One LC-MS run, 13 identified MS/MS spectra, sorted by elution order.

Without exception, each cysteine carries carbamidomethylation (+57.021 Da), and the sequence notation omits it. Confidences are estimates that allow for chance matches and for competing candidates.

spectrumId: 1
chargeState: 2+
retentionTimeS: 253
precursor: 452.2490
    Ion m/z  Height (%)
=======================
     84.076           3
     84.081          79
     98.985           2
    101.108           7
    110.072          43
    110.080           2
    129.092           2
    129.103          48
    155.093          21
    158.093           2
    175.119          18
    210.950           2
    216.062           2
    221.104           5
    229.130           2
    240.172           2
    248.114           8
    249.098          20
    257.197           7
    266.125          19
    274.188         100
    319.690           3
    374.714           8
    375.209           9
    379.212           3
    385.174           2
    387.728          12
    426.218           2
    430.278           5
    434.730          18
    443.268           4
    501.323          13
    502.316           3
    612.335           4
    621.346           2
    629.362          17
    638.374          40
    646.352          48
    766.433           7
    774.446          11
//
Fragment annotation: 175.12 -> y(1) | 430.28 -> y(4) | 638.37 -> y(6) | 319.69 -> y(6)++ | 766.43 -> y(7) | 266.13 -> b(2) | 158.09 -> y(1)-NH3 | 229.13 -> y(2)-NH3 | 621.35 -> y(6)-NH3 | 375.21 -> y(7)-NH3++ | 248.11 -> b(2)-H2O | 249.10 -> b(2)-NH3 | 385.17 -> b(3)-H2O | 110.07 -> imm(H)
Proposed sequence: HQHAALAR, probability 0.99
PTMs: none | Molecular formula: C38H62N16O10 | Mass error: -0.0 ppm | Residues the ladder does not order: H3-A4, A5-A7

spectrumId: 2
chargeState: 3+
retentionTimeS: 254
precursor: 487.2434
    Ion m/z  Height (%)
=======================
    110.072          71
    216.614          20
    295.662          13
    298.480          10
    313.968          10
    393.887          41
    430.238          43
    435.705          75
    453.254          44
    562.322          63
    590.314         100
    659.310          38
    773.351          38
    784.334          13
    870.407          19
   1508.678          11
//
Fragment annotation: 430.24 -> y(4) | 659.31 -> y(6) | 773.35 -> y(7) | 870.41 -> y(8) | 435.71 -> y(8)++ | 453.25 -> b(5) | 590.31 -> b(6) | 295.66 -> b(6)++ | 562.32 -> a(6) | 110.07 -> imm(H)
Proposed sequence: RPGAAHPNNDSRPA, probability 0.90
PTMs: none | Molecular formula: C59H94N24O20 | Mass error: +0.5 ppm | Residues the ladder does not order: R1-A5, N9-D10, S11-A14

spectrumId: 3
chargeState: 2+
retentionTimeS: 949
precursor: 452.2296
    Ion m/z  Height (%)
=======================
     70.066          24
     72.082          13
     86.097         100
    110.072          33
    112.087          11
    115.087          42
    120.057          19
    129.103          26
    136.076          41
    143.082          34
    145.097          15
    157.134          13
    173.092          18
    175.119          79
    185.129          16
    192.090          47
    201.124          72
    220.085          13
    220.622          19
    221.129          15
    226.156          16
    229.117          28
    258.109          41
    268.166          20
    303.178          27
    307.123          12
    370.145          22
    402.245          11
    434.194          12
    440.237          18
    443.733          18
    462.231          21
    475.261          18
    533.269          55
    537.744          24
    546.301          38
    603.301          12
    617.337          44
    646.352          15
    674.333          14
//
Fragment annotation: 175.12 -> y(1) | 462.23 -> y(4) | 533.27 -> y(5) | 646.35 -> y(6) | 143.08 -> b(2) | 258.11 -> b(3) | 115.09 -> a(2) | 86.10 -> imm(L/I) | 112.09 -> imm(R-NH3)
Proposed sequence: AADIASAER, probability 0.99
PTMs: none | Molecular formula: C36H62N12O15 | Mass error: -1.2 ppm | Residues the ladder does not order: S6-E8

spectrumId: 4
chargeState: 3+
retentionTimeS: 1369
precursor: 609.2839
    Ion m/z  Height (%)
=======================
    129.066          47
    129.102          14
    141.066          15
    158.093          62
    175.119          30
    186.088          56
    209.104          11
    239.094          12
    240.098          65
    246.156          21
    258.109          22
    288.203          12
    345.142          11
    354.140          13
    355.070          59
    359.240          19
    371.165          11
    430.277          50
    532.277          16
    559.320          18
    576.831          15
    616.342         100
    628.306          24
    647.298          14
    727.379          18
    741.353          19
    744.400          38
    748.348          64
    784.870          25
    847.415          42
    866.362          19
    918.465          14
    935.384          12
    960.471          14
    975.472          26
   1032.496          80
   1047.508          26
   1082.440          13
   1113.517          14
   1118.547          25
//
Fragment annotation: 175.12 -> y(1) | 246.16 -> y(2) | 359.24 -> y(3) | 430.28 -> y(4) | 559.32 -> y(5) | 616.34 -> y(6) | 744.40 -> y(7) | 960.47 -> y(9) | 1047.51 -> y(10) | 1118.55 -> y(11) | 628.31 -> y(12)++ | 741.35 -> y(14)++ | 784.87 -> y(15)++ | 258.11 -> b(2) | 345.14 -> b(3) | 866.36 -> b(8) | 1082.44 -> b(10) | 158.09 -> y(1)-NH3 | 727.38 -> y(7)-NH3 | 240.10 -> b(2)-H2O | 935.38 -> b(9)-H2O | 209.10 -> int HA
Proposed sequence: [+42.0106]-SQSPEHASSEQGEALAR, probability 0.99
PTMs: acetylation on the N-terminus | Molecular formula: C73H116N24O31 | Mass error: +3.3 ppm | Residues the ladder does not order: S1-Q2, P4-E5, S9-E10
Looks chimeric with: NAGGAVTDDEIR [z=2] - 186.09 -> b(2) | 288.20 -> y(2) | 371.17 -> b(5) | 532.28 -> y(4) | 647.30 -> y(5) | 748.35 -> y(6) | 847.42 -> y(7) | 975.47 -> y(9) | 1032.50 -> y(10)

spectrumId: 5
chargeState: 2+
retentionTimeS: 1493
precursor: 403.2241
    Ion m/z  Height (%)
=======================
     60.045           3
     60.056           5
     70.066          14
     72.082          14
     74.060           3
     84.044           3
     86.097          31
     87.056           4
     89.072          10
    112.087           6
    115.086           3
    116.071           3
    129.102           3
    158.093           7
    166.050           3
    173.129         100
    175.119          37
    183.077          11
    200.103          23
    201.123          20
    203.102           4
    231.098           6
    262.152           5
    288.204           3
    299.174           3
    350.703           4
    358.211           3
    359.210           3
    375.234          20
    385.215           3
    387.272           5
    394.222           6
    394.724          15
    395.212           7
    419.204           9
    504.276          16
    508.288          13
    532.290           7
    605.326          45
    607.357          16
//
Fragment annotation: 175.12 -> y(1) | 262.15 -> y(2) | 375.23 -> y(3) | 504.28 -> y(4) | 605.33 -> y(5) | 201.12 -> b(2) | 158.09 -> y(1)-NH3 | 358.21 -> y(3)-NH3 | 350.70 -> y(6)-H2O++ | 60.05 -> a(1) | 173.13 -> a(2) | 394.22 -> parent-H2O++ | 203.10 -> int TE-CO | 231.10 -> int TE | 74.06 -> imm(T) | 84.04 -> imm(E-H2O) | 86.10 -> imm(L/I) | 112.09 -> imm(R-NH3)
Proposed sequence: SLTELSR, probability 0.99
PTMs: none | Molecular formula: C33H60N10O13 | Mass error: -0.6 ppm | Residues the ladder does not order: S1-L2

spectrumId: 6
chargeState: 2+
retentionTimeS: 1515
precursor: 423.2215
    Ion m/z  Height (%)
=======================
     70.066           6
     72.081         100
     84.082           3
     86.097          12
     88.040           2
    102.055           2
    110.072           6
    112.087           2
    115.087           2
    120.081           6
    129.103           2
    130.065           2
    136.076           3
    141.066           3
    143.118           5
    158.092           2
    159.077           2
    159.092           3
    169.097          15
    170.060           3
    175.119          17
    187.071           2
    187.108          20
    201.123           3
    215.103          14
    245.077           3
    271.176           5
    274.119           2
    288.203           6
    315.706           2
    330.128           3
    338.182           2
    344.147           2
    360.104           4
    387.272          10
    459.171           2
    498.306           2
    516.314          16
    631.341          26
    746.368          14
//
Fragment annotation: 175.12 -> y(1) | 288.20 -> y(2) | 387.27 -> y(3) | 516.31 -> y(4) | 631.34 -> y(5) | 746.37 -> y(6) | 215.10 -> b(2) | 330.13 -> b(3) | 459.17 -> b(4) | 158.09 -> y(1)-NH3 | 271.18 -> y(2)-NH3 | 498.31 -> y(4)-H2O | 187.11 -> a(2) | 245.08 -> int DE | 344.15 -> int DEV | 360.10 -> int DDE | 72.08 -> imm(V) | 86.10 -> imm(L/I) | 88.04 -> imm(D) | 102.06 -> imm(E) | 112.09 -> imm(R-NH3)
Proposed sequence: VDDEVLR, probability 0.99
PTMs: none | Molecular formula: C35H60N10O14 | Mass error: -0.7 ppm | Residues the ladder does not order: none

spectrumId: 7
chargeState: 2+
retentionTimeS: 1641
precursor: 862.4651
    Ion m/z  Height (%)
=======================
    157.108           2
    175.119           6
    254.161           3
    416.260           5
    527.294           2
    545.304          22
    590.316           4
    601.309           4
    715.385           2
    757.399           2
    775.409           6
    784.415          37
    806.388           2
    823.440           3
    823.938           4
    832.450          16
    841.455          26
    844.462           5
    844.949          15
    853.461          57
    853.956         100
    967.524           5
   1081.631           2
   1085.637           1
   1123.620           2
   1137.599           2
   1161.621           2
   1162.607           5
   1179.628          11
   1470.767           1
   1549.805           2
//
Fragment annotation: 175.12 -> y(1) | 416.26 -> y(4) | 545.30 -> y(5) | 967.52 -> y(9) | 1123.62 -> y(10) | 1470.77 -> y(13) | 784.42 -> y(14)++ | 254.16 -> b(2) | 601.31 -> b(5) | 1179.63 -> b(10) | 590.32 -> b(10)++ | 1549.81 -> b(14) | 775.41 -> b(14)++ | 157.11 -> y(1)-H2O | 527.29 -> y(5)-H2O | 1161.62 -> b(10)-H2O | 1162.61 -> b(10)-NH3 | 853.46 -> parent-H2O++ | 853.96 -> parent-NH3++
Proposed sequence: RPFAERPLPDEAVAR, probability 0.99
PTMs: none | Molecular formula: C76H122N24O22 | Mass error: -0.5 ppm | Residues the ladder does not order: F3-E5, P7-D10, A12-A14

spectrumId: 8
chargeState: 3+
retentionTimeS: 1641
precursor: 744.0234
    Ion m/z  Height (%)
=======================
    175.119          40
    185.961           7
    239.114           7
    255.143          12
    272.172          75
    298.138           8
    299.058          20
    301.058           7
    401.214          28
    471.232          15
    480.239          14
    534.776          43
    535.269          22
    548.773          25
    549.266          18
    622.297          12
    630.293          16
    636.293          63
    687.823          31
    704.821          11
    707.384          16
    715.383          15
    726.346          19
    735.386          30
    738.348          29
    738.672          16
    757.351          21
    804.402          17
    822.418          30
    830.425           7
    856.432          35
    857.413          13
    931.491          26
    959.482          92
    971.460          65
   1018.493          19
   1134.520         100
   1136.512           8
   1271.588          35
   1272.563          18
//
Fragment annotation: 175.12 -> y(1) | 757.35 -> y(6) | 856.43 -> y(7) | 971.46 -> y(8) | 1134.52 -> y(9) | 1271.59 -> y(10) | 636.29 -> y(10)++ | 704.82 -> y(11)++ | 480.24 -> b(4) | 622.30 -> b(6) | 735.39 -> b(7) | 822.42 -> b(8) | 959.48 -> b(9) | 548.77 -> b(10)++ | 630.29 -> b(11)++ | 687.82 -> b(12)++ | 804.40 -> b(8)-H2O | 471.23 -> b(9)-H2O++ | 738.35 -> parent-NH3+++
Proposed sequence: HRDAAAISHHYDVSNAFYR, probability 0.99
PTMs: none | Molecular formula: C98H140N32O29 | Mass error: +0.9 ppm | Residues the ladder does not order: H1-A4, S14-Y18

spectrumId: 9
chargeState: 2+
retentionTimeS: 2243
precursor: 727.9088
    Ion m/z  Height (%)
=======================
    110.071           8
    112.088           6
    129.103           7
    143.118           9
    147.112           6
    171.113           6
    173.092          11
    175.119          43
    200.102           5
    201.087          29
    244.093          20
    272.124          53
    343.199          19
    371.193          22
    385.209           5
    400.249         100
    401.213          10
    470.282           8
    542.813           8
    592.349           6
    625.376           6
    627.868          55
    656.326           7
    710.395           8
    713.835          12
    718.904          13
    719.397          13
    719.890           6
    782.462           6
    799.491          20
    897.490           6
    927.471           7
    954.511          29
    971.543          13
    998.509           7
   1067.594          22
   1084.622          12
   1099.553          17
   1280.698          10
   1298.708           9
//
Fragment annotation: 175.12 -> y(1) | 799.49 -> y(7) | 400.25 -> y(7)++ | 971.54 -> y(9) | 1084.62 -> y(10) | 542.81 -> y(10)++ | 592.35 -> y(11)++ | 627.87 -> y(12)++ | 201.09 -> b(2) | 272.12 -> b(3) | 371.19 -> b(4) | 656.33 -> b(7) | 1280.70 -> b(13) | 470.28 -> y(4)-NH3 | 782.46 -> y(7)-NH3 | 897.49 -> y(8)-NH3 | 954.51 -> y(9)-NH3 | 1067.59 -> y(10)-NH3 | 173.09 -> a(2) | 343.20 -> a(4) | 718.90 -> parent-H2O++ | 719.40 -> parent-NH3++ | 143.12 -> int AV-CO | 171.11 -> int AV | 244.09 -> int GDA | 385.21 -> int VLGD | 112.09 -> imm(R-NH3)
Proposed sequence: AEAVLGDALQGVRR, probability 0.90
PTMs: none | Molecular formula: C61H107N21O20 | Mass error: +2.0 ppm | Residues the ladder does not order: A1-E2, G6-D7, A8-R13

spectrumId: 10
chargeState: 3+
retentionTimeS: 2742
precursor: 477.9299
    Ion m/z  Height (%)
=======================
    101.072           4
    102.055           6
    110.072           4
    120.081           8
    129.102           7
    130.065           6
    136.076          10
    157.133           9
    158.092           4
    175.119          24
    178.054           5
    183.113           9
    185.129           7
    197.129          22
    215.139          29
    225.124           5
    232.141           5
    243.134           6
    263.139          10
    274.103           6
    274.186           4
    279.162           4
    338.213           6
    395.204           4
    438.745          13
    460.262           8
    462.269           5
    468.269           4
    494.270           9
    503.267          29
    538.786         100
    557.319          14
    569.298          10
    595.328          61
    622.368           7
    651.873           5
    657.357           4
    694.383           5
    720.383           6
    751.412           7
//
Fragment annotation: 175.12 -> y(1) | 274.19 -> y(2) | 460.26 -> y(3) | 557.32 -> y(4) | 279.16 -> y(4)++ | 720.38 -> y(5) | 438.75 -> y(6)++ | 503.27 -> y(7)++ | 538.79 -> y(8)++ | 595.33 -> y(9)++ | 651.87 -> y(10)++ | 243.13 -> b(2) | 158.09 -> y(1)-NH3 | 225.12 -> b(2)-H2O | 694.38 -> b(6)-H2O | 102.06 -> a(1) | 215.14 -> a(2) | 157.13 -> int LA-CO | 185.13 -> int LA | 136.08 -> imm(Y)
Proposed sequence: ELLAERYPWVR, probability 0.99
PTMs: none | Molecular formula: C67H102N18O17 | Mass error: +0.6 ppm | Residues the ladder does not order: none

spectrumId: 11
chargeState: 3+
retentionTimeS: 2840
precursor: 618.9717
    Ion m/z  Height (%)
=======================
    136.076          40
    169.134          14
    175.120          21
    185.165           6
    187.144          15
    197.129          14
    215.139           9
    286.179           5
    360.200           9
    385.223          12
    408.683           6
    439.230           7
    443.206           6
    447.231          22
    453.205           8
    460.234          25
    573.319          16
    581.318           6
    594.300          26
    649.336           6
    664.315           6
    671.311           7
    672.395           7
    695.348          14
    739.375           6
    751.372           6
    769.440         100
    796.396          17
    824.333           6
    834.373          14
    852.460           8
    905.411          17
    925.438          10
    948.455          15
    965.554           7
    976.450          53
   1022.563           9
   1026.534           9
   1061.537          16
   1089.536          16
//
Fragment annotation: 175.12 -> y(1) | 360.20 -> y(3) | 447.23 -> y(4) | 594.30 -> y(5) | 695.35 -> y(6) | 796.40 -> y(7) | 925.44 -> y(8) | 439.23 -> b(6) | 649.34 -> b(8)-NH3 | 136.08 -> imm(Y)
Proposed sequence: GPGGAVLNYTETTFSGQR, probability 0.90
PTMs: none | Molecular formula: C80H123N23O28 | Mass error: +1.3 ppm | Residues the ladder does not order: G1-V6, L7-T10, G16-Q17

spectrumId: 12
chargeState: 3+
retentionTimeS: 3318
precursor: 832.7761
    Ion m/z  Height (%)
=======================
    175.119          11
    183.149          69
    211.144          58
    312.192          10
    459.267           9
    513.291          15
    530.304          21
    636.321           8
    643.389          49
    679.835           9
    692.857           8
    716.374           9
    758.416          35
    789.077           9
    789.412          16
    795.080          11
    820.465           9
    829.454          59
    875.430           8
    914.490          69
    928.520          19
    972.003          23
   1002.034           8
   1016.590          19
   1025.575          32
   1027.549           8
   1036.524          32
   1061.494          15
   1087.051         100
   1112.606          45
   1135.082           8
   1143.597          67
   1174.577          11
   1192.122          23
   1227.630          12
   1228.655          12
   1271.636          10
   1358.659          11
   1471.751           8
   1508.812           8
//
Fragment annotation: 175.12 -> y(1) | 459.27 -> y(4) | 530.30 -> y(5) | 643.39 -> y(6) | 758.42 -> y(7) | 829.45 -> y(8) | 928.52 -> y(9) | 1025.58 -> y(10) | 513.29 -> y(10)++ | 1112.61 -> y(11) | 1227.63 -> y(12) | 1508.81 -> y(15) | 914.49 -> y(17)++ | 972.00 -> y(18)++ | 1036.52 -> y(19)++ | 1087.05 -> y(20)++ | 1143.60 -> y(21)++ | 1192.12 -> y(22)++ | 795.08 -> y(22)+++ | 211.14 -> b(2) | 692.86 -> b(12)++ | 1471.75 -> b(13) | 1135.08 -> y(21)-NH3++ | 183.15 -> a(2) | 312.19 -> int PLT
Proposed sequence: LPLTEDYRPAIDSPVADLANIGR, probability 0.99
PTMs: none | Molecular formula: C110H178N30O36 | Mass error: +1.8 ppm | Residues the ladder does not order: Y7-R8, P9-I11, N20-G22

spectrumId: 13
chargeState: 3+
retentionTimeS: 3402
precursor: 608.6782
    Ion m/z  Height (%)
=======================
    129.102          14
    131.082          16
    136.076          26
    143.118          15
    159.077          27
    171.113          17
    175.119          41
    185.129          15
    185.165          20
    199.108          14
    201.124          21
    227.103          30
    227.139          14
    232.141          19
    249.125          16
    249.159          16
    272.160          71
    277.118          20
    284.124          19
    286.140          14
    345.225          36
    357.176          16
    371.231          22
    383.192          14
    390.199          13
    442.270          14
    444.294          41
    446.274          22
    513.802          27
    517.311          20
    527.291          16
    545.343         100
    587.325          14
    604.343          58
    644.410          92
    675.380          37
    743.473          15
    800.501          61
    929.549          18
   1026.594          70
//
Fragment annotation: 175.12 -> y(1) | 232.14 -> y(2) | 345.23 -> y(3) | 444.29 -> y(4) | 545.34 -> y(5) | 644.41 -> y(6) | 743.47 -> y(7) | 800.50 -> y(8) | 929.55 -> y(9) | 1026.59 -> y(10) | 513.80 -> y(10)++ | 159.08 -> b(2) | 272.16 -> b(3) | 371.23 -> b(4) | 442.27 -> b(5) | 131.08 -> a(2) | 143.12 -> int VA-CO | 171.11 -> int VA | 185.13 -> int AL | 199.11 -> int PE-CO | 201.12 -> int VT | 227.10 -> int PE | 284.12 -> int PEG | 286.14 -> int GLD | 357.18 -> int AGLD | 383.19 -> int GLDP
Proposed sequence: SALVAAGLDPEGVVTVIGR, probability 0.99
PTMs: none | Molecular formula: C80H138N22O26 | Mass error: -1.4 ppm | Residues the ladder does not order: S1-A2, A6-D9
Looks chimeric with: EFLIYLENEASASAIR [z=3] - 277.12 -> b(2) | 446.27 -> y(4) | 517.31 -> y(5) | 604.34 -> y(6) | 675.38 -> y(7)

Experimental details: Organism: Frankia alni ACN14a. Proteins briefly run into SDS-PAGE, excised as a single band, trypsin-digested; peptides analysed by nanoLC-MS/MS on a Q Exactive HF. Sample conditions: strain: ACN14a. Cleavage enzyme: trypsin.